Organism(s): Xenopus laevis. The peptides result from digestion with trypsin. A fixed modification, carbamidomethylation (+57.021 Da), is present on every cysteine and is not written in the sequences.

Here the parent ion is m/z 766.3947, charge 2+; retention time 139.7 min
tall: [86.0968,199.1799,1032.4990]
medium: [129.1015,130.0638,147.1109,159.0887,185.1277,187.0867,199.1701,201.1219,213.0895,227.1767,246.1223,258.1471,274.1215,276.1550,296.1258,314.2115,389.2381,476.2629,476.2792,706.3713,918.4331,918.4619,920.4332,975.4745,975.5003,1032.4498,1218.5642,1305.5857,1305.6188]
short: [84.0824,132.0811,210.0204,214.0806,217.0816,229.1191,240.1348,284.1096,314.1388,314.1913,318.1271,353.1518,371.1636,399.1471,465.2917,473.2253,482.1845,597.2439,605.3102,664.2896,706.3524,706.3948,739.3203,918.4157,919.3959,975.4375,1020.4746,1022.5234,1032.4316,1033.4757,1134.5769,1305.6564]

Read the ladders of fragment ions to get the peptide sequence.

The 2+ precursor ion, m/z 766.3947, has neutral mass 1530.775 Da.

For the y series, read from the C-terminus and start from water plus a proton (19.018):
y1 147.1109: +128.0931 = K
y2 276.1550: +129.0441 = E
y3 389.2381: +113.0831 = L/I
y4 476.2792: +87.0411 = S
y5 605.3102: +129.0310 = E
y6 706.3524: +101.0422 = T
y8 918.4331: +212.0807 = a gap consistent with D + P
y9 975.4745: +57.0414 = G
y10 1032.4990: +57.0245 = G
y11 1218.5642: +186.0652 = W
y12 1305.5857: +87.0215 = S
The whole peptide (MH+) lies 226.20 above the last y ion, matching residues not identified by this step

b ions read from the N-terminal end; the starting point is a proton (1.007):
b2 227.1767: +226.1694 = a gap consistent with L/I + L/I
b3 314.2115: +87.0348 = S

The steps fix {226.1694}SWGG{212.0807}TESLEK, where a mass stands for residues that they leave open. Each L may be isoleucine.

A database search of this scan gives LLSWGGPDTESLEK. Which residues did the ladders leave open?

Gap 226.1694 -> LL (226.168)
Gap 212.0807 -> PD (212.080)
Its calculated mass is 1530.757 Da, and the precursor gives 1530.775.

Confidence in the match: secure, 99%
What each peak is: K-NH3 immonium 84.08, L/I immonium 86.10, y1-H2O 129.10, y1 147.11, a2 199.18, LS internal 201.12, PD internal 213.09, DT internal 217.08, b2 227.18, SW-CO internal 246.12, y2-H2O 258.15, SW internal 274.12, y2 276.16, PDT-H2O internal 296.13, PDT internal 314.14, b3 314.21, TES internal 318.13, y3 389.24, y4 476.28, y5 605.31, y6 706.35, y8 918.43, y9 975.47, y10 1032.50, y11 1218.56, y12 1305.59